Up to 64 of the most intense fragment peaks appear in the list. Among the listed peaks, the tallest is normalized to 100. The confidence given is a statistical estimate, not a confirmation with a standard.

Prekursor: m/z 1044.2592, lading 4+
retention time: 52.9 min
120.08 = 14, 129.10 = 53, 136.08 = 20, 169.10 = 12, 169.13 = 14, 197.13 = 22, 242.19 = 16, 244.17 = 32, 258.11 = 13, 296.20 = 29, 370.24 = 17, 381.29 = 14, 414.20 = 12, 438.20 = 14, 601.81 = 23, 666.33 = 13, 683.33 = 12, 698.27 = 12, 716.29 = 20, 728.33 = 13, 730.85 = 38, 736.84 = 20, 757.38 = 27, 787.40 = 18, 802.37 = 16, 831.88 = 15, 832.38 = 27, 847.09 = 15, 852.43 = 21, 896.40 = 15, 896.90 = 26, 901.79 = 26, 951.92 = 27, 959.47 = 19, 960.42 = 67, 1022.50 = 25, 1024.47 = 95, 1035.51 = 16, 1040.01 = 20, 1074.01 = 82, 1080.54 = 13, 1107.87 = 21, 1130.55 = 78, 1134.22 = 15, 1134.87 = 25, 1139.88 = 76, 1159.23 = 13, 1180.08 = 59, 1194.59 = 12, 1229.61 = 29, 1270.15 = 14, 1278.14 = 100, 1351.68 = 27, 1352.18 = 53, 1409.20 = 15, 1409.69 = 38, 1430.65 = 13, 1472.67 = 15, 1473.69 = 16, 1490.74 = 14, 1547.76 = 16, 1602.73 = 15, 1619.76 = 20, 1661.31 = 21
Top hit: IKQENSGPPENYDFPVVIVKQESDEESRPQNANYPR
Confidence: secure
Runners-up: none close
Calculated monoisotopic mass: 4173.0039 Da
Share of listed intensity explained: 77%
Cleavages seen: 20 of 35
From protein: Transcription intermediary factor 1-alpha (TRIM24, O15164)
Protein's organism: Homo sapiens
Residues the ladder does not order: I1-K2, E4-G7, P8-E10, S23-D24, S27-R28, P29-R36
Ions assigned:
120.08  Imm-F
136.08  Imm-Y
169.13  int(PV-CO)
197.13  int(PV)
242.19  b2
258.11  int(QE)
296.20  int(PVV)
370.24  b3
438.20  int(PPEN)
601.81  y10^2+
666.33  y11^2+
683.33  y17^3+
716.29  int(PPENYD)
728.33  b13-NH3^2+
730.85  y12^2+
736.84  b13^2+
757.38  b7
831.88  y14^2+
832.38  y14^2+ isotope
852.43  y22^3+
896.40  y15^2+
896.90  y15^2+ isotope
951.92  y16-NH3^2+
959.47  y8
960.42  y16^2+
1024.47  y17^2+
1040.01  p-NH3^4+
1074.01  y18^2+
1080.54  b10
1130.55  y19^2+
1139.88  y29^3+
1180.08  y20^2+
1194.59  b11
1229.61  y21^2+
1278.14  y22^2+
1351.68  y23^2+
1352.18  y23^2+ isotope
1409.20  y24^2+
1409.69  y24^2+ isotope
1472.67  b13
1490.74  y25^2+
1547.76  y26^2+
1602.73  b14-NH3
1619.76  b14

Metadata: The origin of the sample is Homo sapiens. Sample conditions: clinical group: histologically normal; time: fetal; material: ovary; extract: basic reversed-phase peptide fractionation; method: basic reversed-phase fractionation, LTQ Orbitrap Elite; fraction: 07. The digestion used trypsin. MS2 fragmentation method: HCD.